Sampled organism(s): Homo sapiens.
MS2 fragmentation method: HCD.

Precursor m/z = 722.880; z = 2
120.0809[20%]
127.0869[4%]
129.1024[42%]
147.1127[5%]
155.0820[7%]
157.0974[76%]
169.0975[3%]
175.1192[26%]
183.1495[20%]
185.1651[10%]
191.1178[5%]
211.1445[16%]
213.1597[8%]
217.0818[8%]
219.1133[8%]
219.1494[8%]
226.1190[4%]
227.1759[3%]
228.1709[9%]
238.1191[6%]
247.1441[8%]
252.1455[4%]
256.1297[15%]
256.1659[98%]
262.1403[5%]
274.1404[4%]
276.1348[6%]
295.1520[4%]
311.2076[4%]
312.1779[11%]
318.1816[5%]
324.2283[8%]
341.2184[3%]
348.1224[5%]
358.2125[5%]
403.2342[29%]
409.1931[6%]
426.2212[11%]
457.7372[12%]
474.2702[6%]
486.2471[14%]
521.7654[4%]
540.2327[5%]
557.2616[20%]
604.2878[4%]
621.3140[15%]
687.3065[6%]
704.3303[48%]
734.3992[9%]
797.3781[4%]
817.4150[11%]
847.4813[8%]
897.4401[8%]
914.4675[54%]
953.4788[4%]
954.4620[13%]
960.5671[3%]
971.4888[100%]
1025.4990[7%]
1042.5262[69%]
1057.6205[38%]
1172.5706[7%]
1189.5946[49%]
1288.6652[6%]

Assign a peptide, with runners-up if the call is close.
(carb)-LVFAGPIFMNHR
How sure: very high, 99%

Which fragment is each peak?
[(175.1192, "y1 +R"), (312.1779, "y2 +H"), (426.2212, "y3 +N"), (557.2616, "y4 +M"), (704.3303, "y5 +F"), (817.4150, "y6 +I"), (914.4675, "y7 +P"), (457.7372, "y7 2+"), (971.4888, "y8 +G"), (486.2471, "y8 2+"), (1042.5262, "y9 +A"), (521.7654, "y9 2+"), (1189.5946, "y10 +F"), (1288.6652, "y11 +V"), (157.0974, "b1 +(carb)-L"), (256.1659, "b2 +V"), (403.2342, "b3 +F"), (474.2702, "b4 +A"), (295.1520, "y2-NH3"), (409.1931, "y3-NH3"), (540.2327, "y4-NH3"), (687.3065, "y5-NH3"), (897.4401, "y7-NH3"), (954.4620, "y8-NH3"), (1025.4990, "y9-NH3"), (1172.5706, "y10-NH3"), (129.1024, "a1"), (228.1709, "a2"), (127.0869, "internal-GP-CO"), (155.0820, "internal-GP"), (183.1495, "internal-PI-CO"), (191.1178, "internal-FA-CO"), (211.1445, "internal-PI"), (219.1133, "internal-FA"), (219.1494, "internal-VF-CO"), (226.1190, "internal-AGP"), (247.1441, "internal-VF"), (276.1348, "internal-FAG"), (318.1816, "internal-VFA"), (358.2125, "internal-PIF"), (120.0809, "imm. F")]

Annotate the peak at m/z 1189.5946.
That's y10 at m/z 1189.5946, in other words the last 10 residues (FAGPIFMNHR), charge 1+.